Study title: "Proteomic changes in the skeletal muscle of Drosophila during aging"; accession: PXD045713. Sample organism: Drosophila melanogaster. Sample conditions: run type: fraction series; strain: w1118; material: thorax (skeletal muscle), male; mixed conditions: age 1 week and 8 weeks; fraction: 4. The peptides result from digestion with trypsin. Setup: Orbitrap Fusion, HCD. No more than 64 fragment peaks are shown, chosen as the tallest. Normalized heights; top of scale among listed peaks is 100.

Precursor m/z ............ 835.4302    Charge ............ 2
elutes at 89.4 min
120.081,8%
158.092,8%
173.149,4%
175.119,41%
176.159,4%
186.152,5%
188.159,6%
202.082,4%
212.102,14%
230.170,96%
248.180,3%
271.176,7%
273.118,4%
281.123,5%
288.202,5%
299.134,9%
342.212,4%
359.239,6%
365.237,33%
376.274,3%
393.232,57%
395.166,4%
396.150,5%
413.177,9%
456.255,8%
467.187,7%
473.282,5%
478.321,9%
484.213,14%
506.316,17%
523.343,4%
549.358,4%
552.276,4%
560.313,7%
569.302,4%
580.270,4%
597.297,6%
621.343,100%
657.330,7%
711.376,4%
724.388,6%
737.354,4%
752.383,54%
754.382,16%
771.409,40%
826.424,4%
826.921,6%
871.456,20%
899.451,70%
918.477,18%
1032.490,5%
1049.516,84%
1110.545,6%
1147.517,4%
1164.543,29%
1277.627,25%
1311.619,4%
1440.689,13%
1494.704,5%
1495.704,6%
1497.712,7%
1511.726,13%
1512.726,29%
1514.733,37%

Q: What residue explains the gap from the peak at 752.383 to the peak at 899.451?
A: The gap is 147.068, which matches phenylalanine (F), residue mass 147.068.

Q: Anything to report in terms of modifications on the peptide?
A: Yes, namely a TMT 6/10/11-plex tag on the N-terminus.

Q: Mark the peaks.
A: y1+ = 175.119, y2+ = 288.202, y3+ = 359.239, y4+ = 473.282, y5+ = 560.313, y7+ = 771.409, y8+ = 918.477, y9+ = 1049.516, y10+ = 1164.543, y11+ = 1277.627, b1+ = 393.232, b2+ = 506.316, b3+ = 621.343, b4+ = 752.383, b5+ = 899.451, b7+ = 1110.545, b9+ = 1311.619, y1-NH3+ = 158.092, y2-NH3+ = 271.176, y3-NH3+ = 342.212, y4-NH3+ = 456.255, y6-NH3+ = 657.330, y7-NH3+ = 754.382, y9-NH3+ = 1032.490, y10-NH3+ = 1147.517, a1+ = 365.237, a2+ = 478.321, a4+ = 724.388, a5+ = 871.456, precursor-H2O++ = 826.424, precursor-NH3++ = 826.921, internal-NS = 202.082, internal-PN = 212.102, internal-SNA = 273.118, internal-PNS-H2O = 281.123, internal-PNS = 299.134, internal-PNSN = 413.177, internal-PNSNA = 484.213, internal-PNSNAL = 597.297, imm(F) = 120.081, intact tag = 230.170

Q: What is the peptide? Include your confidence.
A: {"[+229.1629]-YIDMFPNSNALR": "near certain"}

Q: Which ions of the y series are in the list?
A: y1, y2, y3, y4, y5, y7, y8, y9, y10 and y11.

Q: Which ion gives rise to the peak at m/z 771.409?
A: The ion y7+ gives the peak at m/z 771.409; it corresponds to the last 7 residues (PNSNALR), charge 1+.

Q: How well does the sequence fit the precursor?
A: The theoretical m/z is 835.4321, which gives an error of -2.3 ppm.